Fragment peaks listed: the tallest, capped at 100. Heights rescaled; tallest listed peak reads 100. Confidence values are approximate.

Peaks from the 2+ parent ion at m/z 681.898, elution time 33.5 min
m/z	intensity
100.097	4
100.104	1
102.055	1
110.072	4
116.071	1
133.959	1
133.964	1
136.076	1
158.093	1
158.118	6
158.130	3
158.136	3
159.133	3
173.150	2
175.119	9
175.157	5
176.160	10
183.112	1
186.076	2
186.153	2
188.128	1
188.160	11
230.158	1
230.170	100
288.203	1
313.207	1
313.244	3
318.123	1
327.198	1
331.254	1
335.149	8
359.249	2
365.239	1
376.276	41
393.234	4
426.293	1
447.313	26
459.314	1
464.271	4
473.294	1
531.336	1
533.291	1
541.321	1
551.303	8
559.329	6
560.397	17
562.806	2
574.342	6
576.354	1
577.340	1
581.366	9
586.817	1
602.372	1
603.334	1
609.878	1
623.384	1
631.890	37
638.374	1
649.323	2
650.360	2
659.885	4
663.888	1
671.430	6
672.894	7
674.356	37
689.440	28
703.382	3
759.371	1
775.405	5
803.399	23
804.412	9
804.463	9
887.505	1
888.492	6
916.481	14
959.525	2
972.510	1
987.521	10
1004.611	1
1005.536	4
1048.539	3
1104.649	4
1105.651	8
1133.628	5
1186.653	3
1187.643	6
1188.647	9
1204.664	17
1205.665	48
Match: (+229.16)-TK(+100.02)DELAK(+229.16)
Probability correct: 0.90
Modified residues: a TMT 6/10/11-plex tag on the N-terminus, succinylation on K2 and a TMT 6/10/11-plex tag on K7; Molecular formula: C54[13C]8H105N11[15N]2O20; Order not fixed by the main ion series: T1-K2
Explained peaks: 230.170 = cleaved tag, 376.276 = y1, 674.356 = b3, 689.440 = y4, 447.313 = y2, 803.399 = b4, 560.397 = y3, 916.481 = b5, 987.521 = b6, 804.463 = y5, 672.894 = prec-H2O²⁺, 888.492 = a5, 559.329 = b2, 671.430 = y4-H2O, 775.405 = a4, 959.525 = a6, 359.249 = y1-NH3, 531.336 = a2, 541.321 = b2-H2O, 102.055 = E immonium

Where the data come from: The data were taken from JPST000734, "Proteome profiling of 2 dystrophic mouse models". Biological source: Mus musculus. Sample details: strain: C57BL/6 background; material: tibialis anterior muscle; health: mixed: healthy and Duchenne muscular dystrophy models; time: 16 weeks of age; multiplexed genotypes: wild type, mdx, mdx52 (3 mice each); fraction: IEF fraction 26. Proteins were proteolysed with trypsin. Fragmentation was carried out by HCD, with Q Exactive as the instrument.